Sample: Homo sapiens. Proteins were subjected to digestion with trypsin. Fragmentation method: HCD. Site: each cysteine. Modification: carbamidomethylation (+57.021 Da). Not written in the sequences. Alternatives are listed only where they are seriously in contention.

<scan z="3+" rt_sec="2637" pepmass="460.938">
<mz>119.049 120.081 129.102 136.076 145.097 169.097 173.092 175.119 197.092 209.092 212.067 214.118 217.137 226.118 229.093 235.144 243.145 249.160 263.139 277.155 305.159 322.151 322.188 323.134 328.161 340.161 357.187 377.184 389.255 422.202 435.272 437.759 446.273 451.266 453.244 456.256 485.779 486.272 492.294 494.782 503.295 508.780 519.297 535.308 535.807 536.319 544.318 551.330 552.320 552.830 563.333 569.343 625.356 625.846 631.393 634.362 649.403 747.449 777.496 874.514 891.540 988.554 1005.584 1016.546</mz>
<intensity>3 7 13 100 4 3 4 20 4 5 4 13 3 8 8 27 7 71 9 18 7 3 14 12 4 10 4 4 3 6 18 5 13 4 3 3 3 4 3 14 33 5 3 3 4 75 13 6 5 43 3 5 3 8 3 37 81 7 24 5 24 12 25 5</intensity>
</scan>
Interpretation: LYVNNKLTLFR [secure]
PTMs: none
Monoisotopic mass: 1379.7925 Da
Cleavages seen: 10 of 10
Protein: Dedicator of cytokinesis protein 5 (DOCK5, Q9H7D0)
Protein positions: 105-115
Annotation:
120.081 → imm F
136.076 → imm Y
175.119 → y(1)
214.118 → int(VN)
229.093 → int(NN)
235.144 → int(YV-CO)
243.145 → int(NK)
249.160 → a(2)
263.139 → int(YV)
277.155 → b(2)
305.159 → y(2)-NH3
322.188 → y(2)
328.161 → int(VNN)
357.187 → int(NNK)
377.184 → int(YVN)
389.255 → y(6)++
435.272 → y(3)
437.759 → y(7)-NH3++
446.273 → y(7)++
456.256 → int(VNNK)
494.782 → y(8)-NH3++
503.295 → y(8)++
519.297 → y(4)-NH3
536.319 → y(4)
544.318 → y(9)-NH3++
552.830 → y(9)++
625.356 → y(10)-H2O++
625.846 → y(10)-NH3++
631.393 → y(5)-H2O
634.362 → y(10)++
649.403 → y(5)
777.496 → y(6)
874.514 → y(7)-NH3
891.540 → y(7)
988.554 → y(8)-NH3
1005.584 → y(8)